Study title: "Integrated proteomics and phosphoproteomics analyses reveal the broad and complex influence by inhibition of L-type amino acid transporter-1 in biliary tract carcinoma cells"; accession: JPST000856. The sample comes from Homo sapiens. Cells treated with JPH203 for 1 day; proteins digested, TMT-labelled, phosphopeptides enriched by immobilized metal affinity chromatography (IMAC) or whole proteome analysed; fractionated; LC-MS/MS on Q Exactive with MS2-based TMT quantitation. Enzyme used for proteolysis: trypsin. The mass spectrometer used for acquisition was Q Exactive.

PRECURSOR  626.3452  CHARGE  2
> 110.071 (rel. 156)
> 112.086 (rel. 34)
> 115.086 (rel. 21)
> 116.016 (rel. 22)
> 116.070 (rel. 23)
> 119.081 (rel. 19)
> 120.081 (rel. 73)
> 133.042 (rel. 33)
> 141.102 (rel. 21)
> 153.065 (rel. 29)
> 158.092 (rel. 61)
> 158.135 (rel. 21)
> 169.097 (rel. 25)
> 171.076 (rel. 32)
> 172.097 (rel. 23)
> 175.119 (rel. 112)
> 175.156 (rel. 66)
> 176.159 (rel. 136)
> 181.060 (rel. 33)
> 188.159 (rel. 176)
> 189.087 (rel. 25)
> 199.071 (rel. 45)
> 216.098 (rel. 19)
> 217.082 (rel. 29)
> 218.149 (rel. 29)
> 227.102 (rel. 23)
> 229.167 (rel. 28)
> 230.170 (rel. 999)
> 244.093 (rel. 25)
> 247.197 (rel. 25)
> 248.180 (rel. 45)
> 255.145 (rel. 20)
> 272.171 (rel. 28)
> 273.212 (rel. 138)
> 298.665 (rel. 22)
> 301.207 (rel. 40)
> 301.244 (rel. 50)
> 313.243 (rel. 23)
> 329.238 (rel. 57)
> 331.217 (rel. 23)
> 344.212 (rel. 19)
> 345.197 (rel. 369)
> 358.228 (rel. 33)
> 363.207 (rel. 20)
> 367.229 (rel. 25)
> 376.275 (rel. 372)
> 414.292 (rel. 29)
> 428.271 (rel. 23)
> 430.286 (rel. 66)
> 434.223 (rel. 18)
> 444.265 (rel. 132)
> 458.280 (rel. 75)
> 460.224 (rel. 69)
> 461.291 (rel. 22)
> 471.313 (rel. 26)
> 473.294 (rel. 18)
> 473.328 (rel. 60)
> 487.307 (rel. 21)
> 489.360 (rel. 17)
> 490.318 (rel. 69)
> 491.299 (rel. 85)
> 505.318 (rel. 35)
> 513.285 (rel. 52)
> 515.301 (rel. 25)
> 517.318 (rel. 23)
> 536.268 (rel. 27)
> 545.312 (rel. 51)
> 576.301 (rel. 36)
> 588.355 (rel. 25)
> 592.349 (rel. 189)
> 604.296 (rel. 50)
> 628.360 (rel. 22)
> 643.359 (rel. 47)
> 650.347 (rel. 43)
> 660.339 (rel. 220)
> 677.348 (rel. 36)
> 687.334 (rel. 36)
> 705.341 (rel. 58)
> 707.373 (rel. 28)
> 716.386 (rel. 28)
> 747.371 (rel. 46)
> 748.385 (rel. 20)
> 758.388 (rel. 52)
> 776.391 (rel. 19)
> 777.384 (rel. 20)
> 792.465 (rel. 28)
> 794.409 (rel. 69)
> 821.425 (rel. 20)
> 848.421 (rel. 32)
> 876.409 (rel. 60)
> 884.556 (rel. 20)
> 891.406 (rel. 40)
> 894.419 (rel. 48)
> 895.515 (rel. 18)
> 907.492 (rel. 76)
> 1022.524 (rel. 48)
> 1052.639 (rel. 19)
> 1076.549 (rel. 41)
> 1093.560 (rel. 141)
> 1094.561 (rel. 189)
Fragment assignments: 376.275 (y1 +K[TMT6plex]); 505.318 (y2 +E); 592.349 (y3 +S); 707.373 (y4 +D); 794.409 (y5 +S); 907.492 (y6 +L); 345.197 (b1 +[TMT6plex]-N[Deamidated]); 458.280 (b2 +L); 545.312 (b3 +S); 660.339 (b4 +D); 747.371 (b5 +S); 876.409 (b6 +E); 487.307 (y2-18); 776.391 (y5-18); 777.384 (y5-17); 430.286 (a2); 517.318 (a3); 848.421 (a6); 230.170 (tag ion)
Proposed sequence: [TMT6plex]-N[Deamidated]LSDSEK[TMT6plex]
Match probability: 0.99
Modified residues: a TMT 6/10/11-plex tag on the N-terminus, deamidation on N1 and a TMT 6/10/11-plex tag on K7; Formula: C47[13C]8H92N10[15N]2O20; Theoretical neutral mass: 1250.6760 Da; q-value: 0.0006; Protein: Transcription factor A, mitochondrial (TFAM, Q00059); Location: 191-197; Organism: Homo sapiens; Precursor neutral mass: 1250.676 Da; Stretches of unproven order: none